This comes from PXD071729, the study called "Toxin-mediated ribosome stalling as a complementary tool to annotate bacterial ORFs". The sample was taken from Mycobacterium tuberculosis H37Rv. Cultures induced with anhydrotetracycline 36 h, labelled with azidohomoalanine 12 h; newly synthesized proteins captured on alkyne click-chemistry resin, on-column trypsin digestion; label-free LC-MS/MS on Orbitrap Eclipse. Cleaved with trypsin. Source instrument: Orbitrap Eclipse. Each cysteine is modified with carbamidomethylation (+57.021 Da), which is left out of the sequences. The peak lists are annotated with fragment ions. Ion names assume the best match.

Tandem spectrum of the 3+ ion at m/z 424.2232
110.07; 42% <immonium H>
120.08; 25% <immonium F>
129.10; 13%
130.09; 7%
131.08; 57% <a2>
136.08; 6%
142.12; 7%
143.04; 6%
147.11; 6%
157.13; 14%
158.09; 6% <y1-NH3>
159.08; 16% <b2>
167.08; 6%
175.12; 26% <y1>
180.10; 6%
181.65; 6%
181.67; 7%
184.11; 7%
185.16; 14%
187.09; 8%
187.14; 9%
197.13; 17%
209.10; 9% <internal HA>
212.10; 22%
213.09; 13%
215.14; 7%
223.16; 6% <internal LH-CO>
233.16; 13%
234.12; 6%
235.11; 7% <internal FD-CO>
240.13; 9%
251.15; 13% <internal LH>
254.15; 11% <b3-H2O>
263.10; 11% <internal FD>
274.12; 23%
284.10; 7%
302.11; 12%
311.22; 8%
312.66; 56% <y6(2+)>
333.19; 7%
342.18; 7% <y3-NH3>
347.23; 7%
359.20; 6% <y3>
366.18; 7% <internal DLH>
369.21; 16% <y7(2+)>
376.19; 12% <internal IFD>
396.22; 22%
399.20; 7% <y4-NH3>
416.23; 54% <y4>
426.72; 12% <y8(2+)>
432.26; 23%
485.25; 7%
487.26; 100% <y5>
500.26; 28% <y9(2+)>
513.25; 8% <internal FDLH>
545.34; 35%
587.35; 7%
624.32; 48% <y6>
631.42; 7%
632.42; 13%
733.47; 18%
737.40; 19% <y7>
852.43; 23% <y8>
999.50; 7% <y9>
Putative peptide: SAIFDLHAGPSR 99%
Monoisotopic mass: 1269.6466 Da
Share of listed intensity explained: 61%
Bond coverage: 9 of 11
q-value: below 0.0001
Protein match: Oxygen sensor histidine kinase response regulator DosT (dosT, P9WGK1)
Protein positions: 438-449
Protein's organism: Mycobacterium tuberculosis
Observed mass: 1269.648 Da